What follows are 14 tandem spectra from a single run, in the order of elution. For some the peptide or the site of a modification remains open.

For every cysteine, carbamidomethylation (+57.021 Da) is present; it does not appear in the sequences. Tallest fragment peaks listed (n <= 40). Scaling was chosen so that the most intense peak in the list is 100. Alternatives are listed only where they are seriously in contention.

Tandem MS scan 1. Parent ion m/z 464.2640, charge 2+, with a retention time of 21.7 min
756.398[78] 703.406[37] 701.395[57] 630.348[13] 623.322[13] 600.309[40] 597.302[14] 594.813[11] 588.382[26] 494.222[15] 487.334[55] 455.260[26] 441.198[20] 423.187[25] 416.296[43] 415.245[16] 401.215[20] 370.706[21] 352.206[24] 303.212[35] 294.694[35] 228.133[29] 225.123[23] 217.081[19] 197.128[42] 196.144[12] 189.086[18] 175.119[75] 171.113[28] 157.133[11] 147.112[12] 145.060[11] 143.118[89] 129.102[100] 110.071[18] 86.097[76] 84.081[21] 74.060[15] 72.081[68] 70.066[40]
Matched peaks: 86.10 imm(L/I) | 175.12 y1 | 487.33 y4 | 416.30 y3 | 197.13 a2 | 703.41 y6 | 303.21 y2 | 294.69 y5^2 | 588.38 y5 | 455.26 precursor-H2O^2 | 423.19 b4-H2O | 352.21 y6^2 | 225.12 b2 | 84.08 imm(K-NH3) | 441.20 b4 | 217.08 internal DT | 189.09 internal DT-CO | 494.22 b5-H2O | 74.06 imm(T)
Plausible peptides:
1. [Gln->pyro-Glu]-QLDTAIKR (almost certain, 99%)

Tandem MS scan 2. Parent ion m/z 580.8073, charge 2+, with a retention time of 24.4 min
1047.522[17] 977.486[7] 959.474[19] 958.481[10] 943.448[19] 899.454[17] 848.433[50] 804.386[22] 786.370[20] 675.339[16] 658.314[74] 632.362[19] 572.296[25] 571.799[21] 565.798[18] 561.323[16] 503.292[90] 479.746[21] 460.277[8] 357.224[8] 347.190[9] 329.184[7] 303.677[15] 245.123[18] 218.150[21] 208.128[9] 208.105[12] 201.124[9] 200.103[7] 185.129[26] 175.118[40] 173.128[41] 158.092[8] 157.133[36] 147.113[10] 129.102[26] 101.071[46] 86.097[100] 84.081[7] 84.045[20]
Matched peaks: 86.10 imm(L/I) | 503.29 y5 | 658.31 b6 | 173.13 a2 | 175.12 y1 | 572.30 precursor-NH3^2 | 804.39 y8 | 571.80 precursor-H2O^2 | 786.37 b8 | 84.05 imm(E-H2O) | 943.45 y9-NH3 | 245.12 y2-NH3 | 899.45 b9 | 675.34 y7 | 201.12 b2 | 357.22 b3 | 158.09 y1-NH3 | 329.18 internal AGLS
Plausible peptides:
1. SLREGDAGLSR (almost certain, 99%)

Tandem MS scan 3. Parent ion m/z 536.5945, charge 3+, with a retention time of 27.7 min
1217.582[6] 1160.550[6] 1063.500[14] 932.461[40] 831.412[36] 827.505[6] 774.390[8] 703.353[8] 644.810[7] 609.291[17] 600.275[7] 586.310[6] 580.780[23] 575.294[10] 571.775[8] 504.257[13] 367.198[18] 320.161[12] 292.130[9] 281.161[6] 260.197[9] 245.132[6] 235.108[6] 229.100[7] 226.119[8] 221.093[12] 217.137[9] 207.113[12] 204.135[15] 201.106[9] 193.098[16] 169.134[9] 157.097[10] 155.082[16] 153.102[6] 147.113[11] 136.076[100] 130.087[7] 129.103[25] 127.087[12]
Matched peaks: 136.08 imm(Y) | 932.46 y9 | 831.41 y8 | 129.10 a2 | 580.78 y11^2 | 367.20 y3 | 609.29 y12^2 | 193.10 internal GY-CO | 155.08 internal GP | 204.14 y2 | 1063.50 y10 | 504.26 y4 | 127.09 internal GP-CO | 221.09 internal GY | 320.16 b3 | 207.11 internal YA-CO | 147.11 y1 | 157.10 b2 | 575.29 y5 | 201.11 internal PM-CO | 292.13 internal GYA | 571.78 y11-H2O^2 | 226.12 internal AGP | 774.39 y7 | 703.35 y6 | 229.10 internal PM | 644.81 y13^2 | 130.09 y1-NH3 | 235.11 internal YA | 1217.58 y12 | 1160.55 y11
Plausible peptides:
1. VGYAGPMTGAQAHYGK (almost certain, 99%)

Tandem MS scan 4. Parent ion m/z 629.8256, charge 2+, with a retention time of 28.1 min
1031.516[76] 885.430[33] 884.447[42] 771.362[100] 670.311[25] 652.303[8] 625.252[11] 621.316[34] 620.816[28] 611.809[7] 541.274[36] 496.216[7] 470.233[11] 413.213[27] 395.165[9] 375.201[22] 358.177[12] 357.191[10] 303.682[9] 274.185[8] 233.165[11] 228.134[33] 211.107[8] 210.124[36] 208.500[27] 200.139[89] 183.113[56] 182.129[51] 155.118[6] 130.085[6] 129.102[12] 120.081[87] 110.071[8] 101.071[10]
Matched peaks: 771.36 b6 | 200.14 a2 | 120.08 imm(F) | 1031.52 y8 | 884.45 b7 | 210.12 b2-H2O | 621.32 precursor-NH3^2 | 228.13 b2 | 620.82 precursor-H2O^2 | 375.20 b3 | 358.18 b3-NH3 | 357.19 b3-H2O | 101.07 imm(Q) | 110.07 imm(H) | 211.11 b2-NH3
Plausible peptides:
1. NIFMQHLAER (highly likely, 90%)

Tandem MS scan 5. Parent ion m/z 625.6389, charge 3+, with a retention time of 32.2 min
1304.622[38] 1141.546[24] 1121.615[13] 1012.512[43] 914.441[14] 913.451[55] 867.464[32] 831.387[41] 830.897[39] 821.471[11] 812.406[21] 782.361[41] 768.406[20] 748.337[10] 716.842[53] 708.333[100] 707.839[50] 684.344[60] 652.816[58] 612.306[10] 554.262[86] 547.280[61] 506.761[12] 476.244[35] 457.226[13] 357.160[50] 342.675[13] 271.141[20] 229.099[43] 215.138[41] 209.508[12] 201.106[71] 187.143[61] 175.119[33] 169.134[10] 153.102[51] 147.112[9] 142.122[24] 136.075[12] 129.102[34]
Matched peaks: 708.33 y12-NH3^2 | 554.26 b5-NH3 | 201.11 internal PM-CO | 547.28 y5 | 187.14 a2 | 684.34 y6 | 652.82 y11^2 | 913.45 y8 | 716.84 y12^2 | 707.84 y12-H2O^2 | 357.16 internal PMQ | 229.10 internal PM | 1012.51 y9 | 782.36 y13^2 | 215.14 b2 | 830.90 y14^2 | 1304.62 y11 | 476.24 y4 | 175.12 y1 | 1141.55 y10 | 812.41 y7 | 342.68 y6^2 | 457.23 y8^2 | 506.76 y9^2 | 136.08 imm(Y) | 748.34 internal PMQYEV
Plausible peptides:
1. LTPMQYEVTQHAATER (almost certain, 99%)

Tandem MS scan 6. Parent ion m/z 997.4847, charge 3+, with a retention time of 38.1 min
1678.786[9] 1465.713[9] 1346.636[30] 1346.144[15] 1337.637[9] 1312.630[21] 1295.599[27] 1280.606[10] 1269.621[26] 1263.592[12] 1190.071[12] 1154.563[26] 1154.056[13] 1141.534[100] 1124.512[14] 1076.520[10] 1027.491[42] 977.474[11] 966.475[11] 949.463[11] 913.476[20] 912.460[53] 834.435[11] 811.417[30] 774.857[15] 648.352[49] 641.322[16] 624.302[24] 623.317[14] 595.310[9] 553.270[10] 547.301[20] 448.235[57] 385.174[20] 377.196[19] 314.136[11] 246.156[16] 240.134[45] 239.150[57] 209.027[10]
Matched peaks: 239.15 b2-H2O | 240.13 b2-NH3 | 1295.60 y11-NH3 | 624.30 b6-NH3 | 1312.63 y11 | 641.32 b6 | 246.16 y2 | 774.86 b15-NH3^2 | 623.32 b6-H2O | 1263.59 b12-NH3 | 966.48 b9 | 314.14 internal PTD | 949.46 b9-NH3 | 834.44 b8-NH3 | 553.27 b5-NH3 | 1280.61 b12 | 595.31 internal PTDAPI | 1465.71 y13-NH3 | 1678.79 b16
Plausible peptides:
1. QKPTDAPIDNEANNGLKNDNYTIAM[Oxidation]AR (about even, 60%)

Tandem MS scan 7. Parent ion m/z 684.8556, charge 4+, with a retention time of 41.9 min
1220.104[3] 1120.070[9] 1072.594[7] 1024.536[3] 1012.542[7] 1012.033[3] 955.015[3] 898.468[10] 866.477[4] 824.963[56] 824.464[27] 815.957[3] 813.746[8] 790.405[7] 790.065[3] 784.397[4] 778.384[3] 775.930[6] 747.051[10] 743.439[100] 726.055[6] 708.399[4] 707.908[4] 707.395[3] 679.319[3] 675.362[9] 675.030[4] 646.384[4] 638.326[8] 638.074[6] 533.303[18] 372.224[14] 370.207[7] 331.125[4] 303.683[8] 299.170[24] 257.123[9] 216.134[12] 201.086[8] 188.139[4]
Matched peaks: 743.44 y7 | 824.46 y15^2 | 299.17 b3 | 533.30 y5 | 372.22 y7^2 | 216.13 internal SK | 257.12 internal GQA | 201.09 internal AE | 1072.59 y10 | 370.21 b4 | 775.93 y14^2 | 646.38 y6 | 188.14 internal SK-CO | 331.13 internal SEN | 815.96 y15-NH3^2 | 707.40 y13^2
Plausible peptides:
1. LGQAESENLM[Oxidation]PHDLINSKPISSAIR (highly likely, 90%)

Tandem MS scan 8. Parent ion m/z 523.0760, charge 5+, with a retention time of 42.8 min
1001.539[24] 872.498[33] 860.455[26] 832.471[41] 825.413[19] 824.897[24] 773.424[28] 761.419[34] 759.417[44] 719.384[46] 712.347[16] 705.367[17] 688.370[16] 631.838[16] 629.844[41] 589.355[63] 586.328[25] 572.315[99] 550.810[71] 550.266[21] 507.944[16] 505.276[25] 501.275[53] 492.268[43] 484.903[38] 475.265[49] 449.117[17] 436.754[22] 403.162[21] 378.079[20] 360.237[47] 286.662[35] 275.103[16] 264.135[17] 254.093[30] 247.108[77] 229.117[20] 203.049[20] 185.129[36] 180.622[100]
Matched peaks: 180.62 y3^2 | 572.32 y5 | 475.27 y4 | 360.24 y3 | 719.38 y6 | 832.47 y7 | 286.66 y5^2 | 761.42 y13^2 | 824.90 b13-H2O^2 | 403.16 b3-NH3 | 264.14 a2 | 275.10 b2-NH3 | 507.94 y13^3
Plausible peptides:
1. QYQWENIKPQVDHIIFPDGKR (highly likely, 90%)

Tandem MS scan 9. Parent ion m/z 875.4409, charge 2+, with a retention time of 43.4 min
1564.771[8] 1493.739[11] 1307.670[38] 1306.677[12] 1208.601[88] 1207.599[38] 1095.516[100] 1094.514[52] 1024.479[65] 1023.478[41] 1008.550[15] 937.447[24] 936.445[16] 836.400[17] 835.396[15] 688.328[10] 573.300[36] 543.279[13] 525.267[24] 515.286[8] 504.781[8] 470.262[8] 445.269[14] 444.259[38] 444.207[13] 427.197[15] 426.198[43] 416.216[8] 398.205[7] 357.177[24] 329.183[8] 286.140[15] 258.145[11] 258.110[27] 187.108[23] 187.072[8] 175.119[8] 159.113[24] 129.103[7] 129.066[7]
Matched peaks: 1094.51 y10 | 426.20 b5-H2O | 1023.48 y9 | 444.26 y4 | 1207.60 y11 | 573.30 y5 | 258.11 internal AGE | 159.11 a2 | 357.18 internal VAGE | 525.27 b6-H2O | 187.11 b2 | 936.45 y8 | 835.40 y7 | 286.14 internal GEV | 543.28 b6 | 444.21 b5 | 1306.68 y12 | 258.15 b3 | 688.33 y6 | 175.12 y1 | 187.07 internal GE | 515.29 a6 | 416.22 a5 | 129.07 internal AG
Plausible peptides:
1. SVAGEVIASTFDEPATR (almost certain, 99%)

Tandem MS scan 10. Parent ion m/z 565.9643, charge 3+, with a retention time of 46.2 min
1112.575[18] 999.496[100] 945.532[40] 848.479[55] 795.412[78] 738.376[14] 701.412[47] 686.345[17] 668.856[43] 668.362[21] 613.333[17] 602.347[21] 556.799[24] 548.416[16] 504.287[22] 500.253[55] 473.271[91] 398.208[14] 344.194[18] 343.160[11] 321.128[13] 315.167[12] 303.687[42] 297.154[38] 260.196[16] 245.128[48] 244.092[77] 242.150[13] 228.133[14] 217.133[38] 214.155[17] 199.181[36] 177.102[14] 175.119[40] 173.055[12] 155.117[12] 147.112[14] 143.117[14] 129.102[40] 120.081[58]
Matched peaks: 999.50 y10 | 795.41 y8 | 244.09 b3 | 120.08 imm(F) | 500.25 y10^2 | 668.86 y13-NH3^2 | 175.12 y1 | 556.80 y11^2 | 504.29 y5 | 668.36 y13-H2O^2 | 1112.58 y11 | 613.33 y12^2 | 214.16 internal QL-CO | 398.21 y8^2 | 738.38 y7 | 228.13 internal VQ | 242.15 internal QL | 173.06 b2 | 315.17 a4 | 343.16 b4
Plausible peptides:
1. GDAVQLIGFGSFGSGKR (almost certain, 99%)

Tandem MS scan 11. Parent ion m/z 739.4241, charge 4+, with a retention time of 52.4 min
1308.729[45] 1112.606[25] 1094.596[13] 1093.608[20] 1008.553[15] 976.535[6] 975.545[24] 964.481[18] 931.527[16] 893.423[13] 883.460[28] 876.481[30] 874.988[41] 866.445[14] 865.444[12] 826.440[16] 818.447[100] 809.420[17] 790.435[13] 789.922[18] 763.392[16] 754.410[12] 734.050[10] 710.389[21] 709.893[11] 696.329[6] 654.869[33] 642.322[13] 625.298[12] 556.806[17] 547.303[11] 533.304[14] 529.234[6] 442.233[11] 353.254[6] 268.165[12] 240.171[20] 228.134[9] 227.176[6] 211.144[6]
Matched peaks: 818.45 y16^2 | 1308.73 y12 | 874.99 y17^2 | 654.87 y12^2 | 876.48 y8 | 883.46 b10 | 1112.61 y10 | 975.55 y9 | 710.39 y13-NH3^2 | 1093.61 b12 | 789.92 y15^2 | 809.42 b9-NH3 | 556.81 y10^2 | 763.39 y7 | 931.53 y18^2 | 826.44 b9 | 866.45 b10-NH3 | 533.30 y5 | 642.32 b7 | 1094.60 y10-H2O | 865.44 b10-H2O | 268.17 internal IGP | 625.30 b7-NH3 | 754.41 y14^2 | 709.89 y13-H2O^2 | 228.13 internal NI | 227.18 internal IL | 696.33 b8-NH3 | 211.14 internal PI | 529.23 b6
Plausible peptides:
1. TAAGNNIAIGPILLGAAQPVHVLTESATVR (almost certain, 99%)

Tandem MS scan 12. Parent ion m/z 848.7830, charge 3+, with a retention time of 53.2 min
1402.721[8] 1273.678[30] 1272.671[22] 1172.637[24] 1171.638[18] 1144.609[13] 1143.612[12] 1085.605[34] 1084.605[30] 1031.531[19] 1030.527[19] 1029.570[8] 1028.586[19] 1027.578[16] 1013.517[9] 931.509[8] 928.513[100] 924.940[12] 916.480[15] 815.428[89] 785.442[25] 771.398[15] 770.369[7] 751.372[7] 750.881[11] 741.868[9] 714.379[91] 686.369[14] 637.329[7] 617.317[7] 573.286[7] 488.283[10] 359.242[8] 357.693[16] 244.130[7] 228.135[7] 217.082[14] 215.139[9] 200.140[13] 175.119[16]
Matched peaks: 928.51 y8 | 714.38 y6 | 815.43 y7 | 1085.61 y10 13C | 1084.61 y10 | 1273.68 b11 13C | 785.44 b7 | 1172.64 y11 13C | 1272.67 b11 | 1028.59 y9 13C | 1031.53 b9 13C | 1030.53 b9 | 1171.64 y11 | 1027.58 y9 | 175.12 y1 | 357.69 y6^2 | 916.48 b8 | 217.08 b2 | 686.37 b6 | 200.14 internal NI-CO | 1144.61 b10 13C | 1143.61 b10 | 488.28 y4 | 215.14 internal IT | 359.24 y3 | 573.29 b5 | 244.13 internal DK | 228.14 internal NI
Plausible peptides:
1. TDLDKLVMNIETSGVITPEEAIR (almost certain, 99%)

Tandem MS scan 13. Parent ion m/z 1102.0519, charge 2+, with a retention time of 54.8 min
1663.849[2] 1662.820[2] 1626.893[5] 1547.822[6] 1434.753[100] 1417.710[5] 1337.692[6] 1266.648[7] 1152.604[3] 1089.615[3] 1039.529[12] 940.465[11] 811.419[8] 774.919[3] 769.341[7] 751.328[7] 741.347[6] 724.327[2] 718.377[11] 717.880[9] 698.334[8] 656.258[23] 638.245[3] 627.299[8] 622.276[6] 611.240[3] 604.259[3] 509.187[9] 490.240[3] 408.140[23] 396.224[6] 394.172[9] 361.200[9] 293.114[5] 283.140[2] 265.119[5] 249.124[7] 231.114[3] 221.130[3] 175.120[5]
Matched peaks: 1434.75 y12 | 656.26 b5 | 408.14 internal YED | 1039.53 y8 | 940.47 y7 | 718.38 y12^2 13C | 509.19 internal TYED | 717.88 y12^2 | 394.17 b3-H2O | 361.20 y2 | 627.30 y4 | 698.33 y5 | 811.42 y6 | 1266.65 y10 | 769.34 b6 | 751.33 b6-H2O | 249.12 b2 | 1547.82 y13 | 741.35 a6 | 1337.69 y11 | 396.22 internal IPAN | 1417.71 y12-NH3 | 293.11 internal YE | 175.12 y1 | 265.12 internal TY | 638.25 b5-H2O | 221.13 a2 | 490.24 y3 | 1152.60 y9 | 231.11 b2-H2O | 283.14 internal PAN
Plausible peptides:
1. FTYEDIPANLVELAHEWR (about even, 50%)
2. FTYEDIPANLVEIAHEWR (about even, 50%)
Leucine and isoleucine cannot be told apart here.

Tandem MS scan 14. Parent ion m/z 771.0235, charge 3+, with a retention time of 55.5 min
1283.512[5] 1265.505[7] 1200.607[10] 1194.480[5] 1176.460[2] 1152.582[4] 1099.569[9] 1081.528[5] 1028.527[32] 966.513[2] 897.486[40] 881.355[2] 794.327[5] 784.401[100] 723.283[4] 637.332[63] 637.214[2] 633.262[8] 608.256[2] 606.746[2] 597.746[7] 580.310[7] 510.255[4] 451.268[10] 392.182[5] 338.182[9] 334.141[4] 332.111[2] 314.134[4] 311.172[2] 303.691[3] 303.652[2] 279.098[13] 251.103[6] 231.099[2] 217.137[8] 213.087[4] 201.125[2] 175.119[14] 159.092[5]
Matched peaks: 784.40 y6 | 637.33 y5 | 897.49 y7 | 1028.53 y8 | 175.12 y1 | 279.10 b2 | 451.27 y3 | 1200.61 y10 | 1099.57 y9 | 338.18 y2 | 580.31 y4 | 1265.51 b12-H2O | 251.10 a2 | 1194.48 b11-H2O | 392.18 b3 | 794.33 b7 | 723.28 b6 | 334.14 internal FGE | 213.09 internal TE-H2O | 881.36 b8 | 332.11 internal SED | 608.26 b5 | 201.13 internal LS | 231.10 internal TE
Plausible peptides:
1. YDLSEDASTETAMIFGELYR (almost certain, 99%)

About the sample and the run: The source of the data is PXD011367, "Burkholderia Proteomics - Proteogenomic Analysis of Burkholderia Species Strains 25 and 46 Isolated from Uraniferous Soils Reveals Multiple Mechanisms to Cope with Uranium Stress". The sample is from Burkholderia sp. H5.7(2011). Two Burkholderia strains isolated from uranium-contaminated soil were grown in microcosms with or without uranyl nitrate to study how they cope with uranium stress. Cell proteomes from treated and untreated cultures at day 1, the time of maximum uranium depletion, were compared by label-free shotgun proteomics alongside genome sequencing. Recorded for this sample: strain: SRS-46; genome: SAMN08567954; material: cells; treatment: untreated (no uranium); dose: 0 µM uranium; time: 1 day; medium: 4 M medium with 0.04% yeast extract. Enzymatic digestion was performed using trypsin. Mass spectrometer used: Q Exactive.